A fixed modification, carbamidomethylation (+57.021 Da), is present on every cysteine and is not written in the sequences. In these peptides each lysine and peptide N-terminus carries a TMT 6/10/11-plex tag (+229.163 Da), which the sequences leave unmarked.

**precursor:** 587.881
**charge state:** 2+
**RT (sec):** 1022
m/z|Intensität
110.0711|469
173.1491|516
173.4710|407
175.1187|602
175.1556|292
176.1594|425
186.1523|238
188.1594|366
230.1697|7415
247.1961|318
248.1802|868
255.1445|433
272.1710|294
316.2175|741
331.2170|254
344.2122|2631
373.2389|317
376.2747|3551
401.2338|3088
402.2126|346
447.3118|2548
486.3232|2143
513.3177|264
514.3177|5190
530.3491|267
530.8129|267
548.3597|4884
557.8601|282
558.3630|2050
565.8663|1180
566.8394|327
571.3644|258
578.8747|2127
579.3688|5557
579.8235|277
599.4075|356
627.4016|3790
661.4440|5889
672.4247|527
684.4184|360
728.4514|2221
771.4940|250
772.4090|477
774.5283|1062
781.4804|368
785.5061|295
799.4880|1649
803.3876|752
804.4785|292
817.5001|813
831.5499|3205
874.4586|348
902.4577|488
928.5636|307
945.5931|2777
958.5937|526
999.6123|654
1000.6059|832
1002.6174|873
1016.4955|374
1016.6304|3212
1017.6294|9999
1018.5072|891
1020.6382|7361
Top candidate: NGILTAK
Probability correct: 0.99
Close rivals: -
Chemical formula: C47[13C]8H97N11[15N]2O14 | Monoisotopic mass: 1173.7487 Da | Intensity explained: 58% | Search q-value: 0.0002 | From protein: Probable alpha/beta-glucosidase agdC (CTHT_0050770, G0SD45) | Protein positions: 869-875
Marked peaks: 230.1697 cleaved tag, 316.2175 a(1), 344.2122 b(1), 373.2389 a(2), 376.2747 y(1), 401.2338 b(2), 447.3118 y(2), 486.3232 a(3), 514.3177 b(3), 530.3491 y(3)-H2O, 548.3597 y(3), 578.8747 p-H2O++, 579.3688 p-NH3++, 599.4075 a(4), 627.4016 b(4), 661.4440 y(4), 728.4514 b(5), 771.4940 a(6), 774.5283 y(5), 781.4804 b(6)-H2O, 799.4880 b(6), 831.5499 y(6)

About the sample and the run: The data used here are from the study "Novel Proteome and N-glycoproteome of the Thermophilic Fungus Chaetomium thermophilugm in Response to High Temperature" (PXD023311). Sample from Thermochaetoides thermophila. Recorded for this sample: strain: CGMCC 3.17990; material: mycelium; medium: CCM medium; time: 3 days growth; temperature: 30, 50 and 55 °C mixed in one TMT set; fraction: 3. The protease here was trypsin. Recorded with HCD fragmentation (instrument: Q Exactive Plus).